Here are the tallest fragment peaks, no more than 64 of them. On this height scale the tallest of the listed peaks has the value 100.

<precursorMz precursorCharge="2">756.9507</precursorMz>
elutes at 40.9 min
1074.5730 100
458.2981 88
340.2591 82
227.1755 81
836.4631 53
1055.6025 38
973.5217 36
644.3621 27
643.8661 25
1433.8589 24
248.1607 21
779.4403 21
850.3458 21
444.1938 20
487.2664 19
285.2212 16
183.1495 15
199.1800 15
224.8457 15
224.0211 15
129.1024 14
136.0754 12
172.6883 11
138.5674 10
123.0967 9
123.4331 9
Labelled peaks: 129.1024 (y1-H2O), 199.1800 (a2), 227.1755 (b2), 248.1607 (y2), 340.2591 (b3), 458.2981 (y4), 487.2664 (y9++), 643.8661 (y12++), 644.3621 (y12++ iso1), 779.4403 (y7), 836.4631 (y8), 973.5217 (y9), 1055.6025 (b10), 1074.5730 (y10)
Hits:
1. ILLVTHGPSHPITK	99%
Calculated monoisotopic mass: 1511.8824 Da
Precursor error: +2.9 ppm
Protein: Histone-lysine N-methyltransferase SMYD1 (SMYD1, Q8NB12)
Protein's organism: Homo sapiens

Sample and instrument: Source organism: Homo sapiens. Fragmentation = HCD.